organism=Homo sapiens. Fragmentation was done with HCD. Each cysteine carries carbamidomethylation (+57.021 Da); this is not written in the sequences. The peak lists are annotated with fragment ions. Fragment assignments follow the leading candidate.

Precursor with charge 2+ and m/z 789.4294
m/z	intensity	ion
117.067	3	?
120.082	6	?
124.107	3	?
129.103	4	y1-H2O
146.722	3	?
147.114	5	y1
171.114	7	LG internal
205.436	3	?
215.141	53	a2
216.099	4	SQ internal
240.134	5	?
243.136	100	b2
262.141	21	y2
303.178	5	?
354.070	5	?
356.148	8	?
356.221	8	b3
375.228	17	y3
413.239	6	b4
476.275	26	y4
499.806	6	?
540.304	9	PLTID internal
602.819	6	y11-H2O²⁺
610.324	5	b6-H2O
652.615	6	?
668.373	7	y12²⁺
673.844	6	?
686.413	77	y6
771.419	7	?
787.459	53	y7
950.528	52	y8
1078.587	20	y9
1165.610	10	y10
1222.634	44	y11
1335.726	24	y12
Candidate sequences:
#1 LELGSQYTPLTIDK [99%]
Modifications: none
Chemical formula: C71H116N16O24
Monoisotopic mass: 1576.8348 Da
Intensity explained: 89%
Bond coverage: 11 of 13
Protein's organism: Homo sapiens